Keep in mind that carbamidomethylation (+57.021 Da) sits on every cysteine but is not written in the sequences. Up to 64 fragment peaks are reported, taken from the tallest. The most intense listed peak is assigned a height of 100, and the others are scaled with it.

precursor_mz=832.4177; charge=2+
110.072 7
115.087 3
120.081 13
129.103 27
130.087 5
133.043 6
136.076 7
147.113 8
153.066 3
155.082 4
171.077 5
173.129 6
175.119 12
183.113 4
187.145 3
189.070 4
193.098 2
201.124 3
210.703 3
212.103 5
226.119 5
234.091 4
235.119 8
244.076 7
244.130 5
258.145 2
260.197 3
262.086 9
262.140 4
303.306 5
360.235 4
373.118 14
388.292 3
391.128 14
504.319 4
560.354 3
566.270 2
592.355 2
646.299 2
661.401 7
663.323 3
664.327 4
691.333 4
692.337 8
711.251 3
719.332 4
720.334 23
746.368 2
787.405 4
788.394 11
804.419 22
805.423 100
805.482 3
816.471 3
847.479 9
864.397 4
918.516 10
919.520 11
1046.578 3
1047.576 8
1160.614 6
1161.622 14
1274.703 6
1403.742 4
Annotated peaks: y1 (175.119); y3 (360.235); y5 (560.354); y6 (661.401); y7 (847.479); y8 (918.516); y9 (1046.578); y10 (1160.614); b2 (262.086); b3 (391.128); b2-H2O (244.076); b3-H2O (373.118); a1 (133.043); a2 (234.091); int SLG (258.145); y8 13C (919.520)
First choice: CTELNQAWTSLGKR
Chance of being right: 0.99
Lower-ranked matches: none
Mods: only the fixed ones | Mass error: +3.6 ppm | Explained intensity: 24% | Bonds covered: 10 of 13 | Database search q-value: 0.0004 | Source protein: Spectrin alpha chain, non-erythrocytic 1 (Sptan1, P16546) | Protein positions: 1314-1327 | Order not fixed by the main ion series: C1-T2, S10-L11, G12-K13

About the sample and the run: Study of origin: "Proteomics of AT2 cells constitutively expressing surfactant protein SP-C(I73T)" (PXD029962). Source organism: Mus musculus. Conditions of this sample: strain: C57BL/6J; material: isolated lung alveolar type 2 cells; genotype: Sftpc I73T knock-in with Emc3 deletion in AT2 cells (I73T/CreERT;Emc3 flox/flox). The proteins were cleaved with trypsin. Acquisition details: instrument Q Exactive HF, fragmentation HCD.